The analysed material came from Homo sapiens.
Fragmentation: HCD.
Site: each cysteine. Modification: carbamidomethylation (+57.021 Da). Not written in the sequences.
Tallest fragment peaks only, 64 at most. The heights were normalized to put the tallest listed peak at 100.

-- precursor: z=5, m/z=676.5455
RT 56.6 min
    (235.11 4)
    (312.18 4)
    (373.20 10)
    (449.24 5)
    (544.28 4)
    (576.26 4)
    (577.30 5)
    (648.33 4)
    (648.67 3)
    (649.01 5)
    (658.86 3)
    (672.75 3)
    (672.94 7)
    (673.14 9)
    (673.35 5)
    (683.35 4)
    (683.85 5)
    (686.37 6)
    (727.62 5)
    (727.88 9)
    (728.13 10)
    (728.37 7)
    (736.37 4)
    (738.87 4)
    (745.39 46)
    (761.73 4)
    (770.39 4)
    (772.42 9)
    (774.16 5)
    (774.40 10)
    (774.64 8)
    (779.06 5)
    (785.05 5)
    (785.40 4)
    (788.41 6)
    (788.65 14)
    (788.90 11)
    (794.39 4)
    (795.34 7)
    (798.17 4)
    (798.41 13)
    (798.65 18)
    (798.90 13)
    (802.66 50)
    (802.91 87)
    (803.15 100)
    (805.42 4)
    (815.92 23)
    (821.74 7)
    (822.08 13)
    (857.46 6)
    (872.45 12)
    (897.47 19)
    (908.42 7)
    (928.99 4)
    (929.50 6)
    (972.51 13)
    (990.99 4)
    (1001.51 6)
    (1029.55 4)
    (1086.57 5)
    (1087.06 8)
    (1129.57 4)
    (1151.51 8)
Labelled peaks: y2 +HR at 312.18, y3 +H at 449.24, y4 +Q at 577.30, y5 +A at 648.33, y6 +P at 745.39, y6(2+) at 373.20, y8 +QQ at 1001.51, y9 +Q at 1129.57, y11(2+) +HV at 683.35, y13(3+) +HQ at 544.28, y14(2+) +L at 872.45, y15(2+) +I at 928.99, y16(2+) +S at 972.51, y16(3+) at 648.67, y17(3+) +L at 686.37, y18(2+) +D at 1086.57, y12-NH3(2+) at 738.87, p-H2O(5+) at 672.75, p-NH3(5+) at 672.94, y16(3+) isotope at 649.01, p-NH3(5+) isotope at 673.14, p-NH3(5+) 2nd isotope at 673.35, y11(2+) isotope at 683.85, y15(2+) isotope at 929.50, y18(2+) isotope at 1087.06
Suggested sequence: GLGGGEGGSHGVIQDLSILHQHVQQQPAQHHR with an M+1 precursor (highly likely, 85%)
Mods: none
Matched intensity: 26%
Organism: Homo sapiens
Neutral mass: 3377.691 Da (M+1 peak)
Order taken from the database: G1-Q14, H20-Q21, H22-V23, H31-R32